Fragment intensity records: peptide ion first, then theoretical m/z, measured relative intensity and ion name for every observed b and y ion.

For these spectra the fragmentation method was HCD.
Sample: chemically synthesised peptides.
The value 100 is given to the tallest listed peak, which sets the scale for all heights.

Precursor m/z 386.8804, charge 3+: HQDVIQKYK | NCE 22
147.113 10 y1
240.614 4 b4^2+
266.125 7 b2
283.668 4 y4^2+
297.156 6 b5^2+
310.176 10 y2
340.211 11 y5^2+
361.185 2 b6^2+
381.152 30 b3
389.745 20 y6^2+
425.233 2 b7^2+
438.271 17 y3
480.220 100 b4
506.764 4 b8^2+
511.287 5 y8^2+
566.330 57 y4
593.304 15 b5
679.414 13 y5
721.363 3 b6

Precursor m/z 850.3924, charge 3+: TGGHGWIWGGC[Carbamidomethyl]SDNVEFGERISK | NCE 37
147.113 13 y1
234.145 14 y2
353.157 15 b4
410.178 32 b5
418.735 7 y7^2+
448.214 6 b8^2+
476.725 5 b9^2+
503.330 15 y4
596.258 54 b6
632.373 8 y5
689.394 48 y6
709.342 72 b7
836.462 74 y7
895.421 28 b8
952.442 14 b9
965.505 100 y8
1009.464 12 b10
1064.573 21 y9
1169.495 5 b11
1178.616 17 y10
1293.643 6 y11
1380.675 12 y12
1654.749 7 y15

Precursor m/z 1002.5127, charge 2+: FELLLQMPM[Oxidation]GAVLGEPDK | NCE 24
147.113 1 y1
262.140 1 y2
277.118 16 b2
359.193 31 y3
390.202 37 b3
488.235 2 y4
503.286 32 b4
545.257 16 y5
565.282 3 y11^2+
616.370 17 b5
630.802 2 y12^2+
658.341 11 y6
694.831 2 y13^2+
744.429 19 b6
751.373 6 y14^2+
757.409 5 y7
807.915 4 y15^2+
828.446 1 y8
864.457 5 y16^2+
875.470 24 b7
885.468 4 y9
972.522 1 b8
1032.503 2 y10
1119.558 1 b9
1129.556 100 y11
1247.616 2 b11
1260.596 41 y12
1346.685 3 b12
1388.655 28 y13
1459.769 2 b13
1501.739 17 y14
1516.790 1 b14
1614.823 3 y15
1645.833 5 b15
1727.907 1 y16

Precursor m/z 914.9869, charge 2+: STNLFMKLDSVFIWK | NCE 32
147.113 34 y1
189.087 8 b2
303.130 43 b3
333.192 100 y2
416.214 40 b4
446.276 19 y3
563.282 22 b5
569.284 4 b10^2+
593.345 21 y4
633.849 5 y10^2+
694.323 12 b6
707.384 11 y11^2+
763.926 6 y12^2+
779.445 21 y6
820.947 10 y13^2+
822.418 10 b7
841.934 3 b14^2+
894.472 21 y7
935.502 15 b8
1007.556 34 y8
1050.529 18 b9
1135.651 33 y9
1137.561 10 b10
1236.629 18 b11
1266.692 39 y10
1383.698 24 b12
1413.760 37 y11
1496.782 12 b13

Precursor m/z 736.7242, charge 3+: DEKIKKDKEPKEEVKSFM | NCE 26
150.058 12 y1
245.077 5 b2
297.127 27 y2
373.172 10 b3
384.159 9 y3
486.256 24 b4
493.287 9 b8^2+
499.255 2 y8^2+
512.254 10 y4
547.781 100 y9^2+
557.809 28 b9^2+
606.335 4 b10^2+
611.322 8 y5
612.302 8 y10^2+
614.351 5 b5
670.383 28 b11^2+
676.350 67 y11^2+
733.863 12 y12^2+
734.904 9 b12^2+
740.365 8 y6
742.446 8 b6
797.911 22 y13^2+
799.425 13 b13^2+
848.959 25 b14^2+
857.473 33 b7
861.958 36 y14^2+
869.407 14 y7
913.007 39 b15^2+
918.500 25 y15^2+
956.523 21 b16^2+
982.548 5 y16^2+
985.568 7 b8
1030.057 5 b17^2+
1094.555 13 y9
1114.610 23 b9

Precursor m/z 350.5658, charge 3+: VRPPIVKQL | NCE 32
132.102 4 y1
225.645 7 b4^2+
256.177 34 b2
260.160 15 y2
353.230 100 b3
388.255 13 y3
450.282 1 b4
459.798 1 b8^2+
487.324 9 y4
563.366 14 b5
662.435 3 b6
790.530 4 b7

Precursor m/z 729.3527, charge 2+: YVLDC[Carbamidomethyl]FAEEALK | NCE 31
147.113 20 y1
260.197 11 y2
263.139 98 b2
331.234 9 y3
376.223 5 b3
460.277 16 y4
484.231 15 y8^2+
491.250 7 b4
589.319 16 y5
598.287 11 y10^2+
660.356 25 y6
807.425 30 y7
967.455 36 y8
1082.482 65 y9
1195.566 100 y10
1294.635 5 y11

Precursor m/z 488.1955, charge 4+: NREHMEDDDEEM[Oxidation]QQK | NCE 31
147.113 21 y1
269.130 6 b4^2+
340.158 3 y5^2+
399.172 16 b6^2+
403.230 5 y3
456.685 25 b7^2+
514.199 40 b8^2+
537.253 30 b4
550.265 31 y4
571.712 100 b9^2+
636.233 27 b10^2+
668.293 16 b5
679.308 14 y5
700.755 12 b11^2+

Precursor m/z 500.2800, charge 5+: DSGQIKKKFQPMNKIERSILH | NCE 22
156.077 100 y1
203.066 78 b2
332.538 8 y8^3+
434.256 43 y7^2+
443.261 10 b8^2+
446.583 12 y11^3+
463.583 39 b12^3+
489.270 67 y12^3+
498.303 12 y8^2+
538.292 19 y13^3+
555.325 76 y9^2+
669.372 22 y11^2+

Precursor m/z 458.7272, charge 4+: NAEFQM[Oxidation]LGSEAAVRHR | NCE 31
175.119 24 y1
186.087 10 b2
312.178 3 y2
315.130 8 b3
319.696 2 y5^2+
355.214 10 y6^2+
414.884 1 y11^3+
419.736 5 y7^2+
462.198 5 b4
463.252 21 y8^2+
491.762 100 y9^2+
548.305 44 y10^2+
590.257 4 b5
621.822 11 y11^2+
685.852 2 y12^2+
737.292 4 b6
759.386 1 y13^2+

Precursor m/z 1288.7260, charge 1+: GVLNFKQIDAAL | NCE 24
384.224 2 b4
531.293 14 b5
630.346 2 y6
659.388 12 b6
758.441 12 y7
787.446 35 b7
900.530 61 b8
905.509 7 y8
1015.557 52 b9
1019.552 7 y9
1086.594 55 b10
1132.636 8 y10
1157.631 100 b11